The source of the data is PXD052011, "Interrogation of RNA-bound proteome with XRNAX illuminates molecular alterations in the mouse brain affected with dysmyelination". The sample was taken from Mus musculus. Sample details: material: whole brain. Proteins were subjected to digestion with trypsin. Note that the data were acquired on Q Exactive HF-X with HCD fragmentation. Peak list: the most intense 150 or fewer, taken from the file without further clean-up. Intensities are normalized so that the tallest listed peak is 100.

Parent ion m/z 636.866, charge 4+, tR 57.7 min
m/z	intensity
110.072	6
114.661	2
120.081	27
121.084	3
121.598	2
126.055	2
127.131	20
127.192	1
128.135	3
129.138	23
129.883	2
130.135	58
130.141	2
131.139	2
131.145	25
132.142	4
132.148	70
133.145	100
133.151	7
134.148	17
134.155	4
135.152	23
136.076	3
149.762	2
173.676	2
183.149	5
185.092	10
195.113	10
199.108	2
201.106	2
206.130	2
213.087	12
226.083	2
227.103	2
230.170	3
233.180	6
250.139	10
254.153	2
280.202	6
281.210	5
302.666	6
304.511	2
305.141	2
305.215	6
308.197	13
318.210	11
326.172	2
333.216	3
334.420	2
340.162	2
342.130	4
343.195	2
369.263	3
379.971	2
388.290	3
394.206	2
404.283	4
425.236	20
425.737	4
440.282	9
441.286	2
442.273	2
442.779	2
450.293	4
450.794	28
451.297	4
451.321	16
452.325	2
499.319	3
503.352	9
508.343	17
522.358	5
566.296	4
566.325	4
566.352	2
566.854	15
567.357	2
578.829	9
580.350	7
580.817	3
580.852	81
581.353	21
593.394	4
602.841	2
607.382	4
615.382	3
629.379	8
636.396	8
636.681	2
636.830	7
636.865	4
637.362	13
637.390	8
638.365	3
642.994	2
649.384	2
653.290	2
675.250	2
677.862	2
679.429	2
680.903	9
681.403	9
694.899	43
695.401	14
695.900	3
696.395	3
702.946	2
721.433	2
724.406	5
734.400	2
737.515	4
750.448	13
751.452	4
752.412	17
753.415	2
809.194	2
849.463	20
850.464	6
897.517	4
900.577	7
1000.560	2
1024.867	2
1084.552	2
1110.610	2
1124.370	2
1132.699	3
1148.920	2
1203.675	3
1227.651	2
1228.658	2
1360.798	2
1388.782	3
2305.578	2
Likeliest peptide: [+304.2071]-K[+304.2071]YPYPMPPLPDEGK[+304.2071] (99%)
Molecular formula: C101[13C]21H189N19[15N]6O30S; Source protein: Disintegrin and metalloproteinase domain-containing protein 22 (Adam22, Q9R1V6); Residues: 877-890; Organism: Mus musculus; Stretches of unproven order: P7-L9, D11-E12
Peak assignments:
- 451.321: y_1
- 508.343: y_2
- 752.412: y_4
- 849.463: y_5
- 425.236: y_5^2
- 578.829: y_8^2
- 737.515: b_1
- 369.263: b_1^2
- 900.577: b_2
- 450.794: b_2^2
- 499.319: b_3^2
- 580.852: b_4^2
- 629.379: b_5^2
- 1388.782: b_6
- 694.899: b_6^2
- 734.400: y_4-H2O
- 1360.798: a_6
- 636.865: precursor^4
- 185.092: internal PD-CO
- 195.113: internal PP
- 213.087: internal PD
- 308.197: internal PPL
- 326.172: internal LPD
- 342.130: internal PDE
- 136.076: immonium Y
- 305.215: whole tag
- 127.131: tag reporter
- 128.135: tag reporter
- 129.138: tag reporter
- 130.135: tag reporter
- 130.141: tag reporter
- 131.139: tag reporter
- 131.145: tag reporter
- 132.142: tag reporter
- 132.148: tag reporter
- 133.145: tag reporter
- 133.151: tag reporter
- 134.148: tag reporter
- 134.155: tag reporter
- 135.152: tag reporter
- 425.737: y_5^2 13C
- 451.297: b_2^2 13C
- 452.325: y_1 13C
- 581.353: b_4^2 13C
- 695.401: b_6^2 13C
- 695.900: b_6^2 13C2
- 753.415: y_4 13C
- 850.464: y_5 13C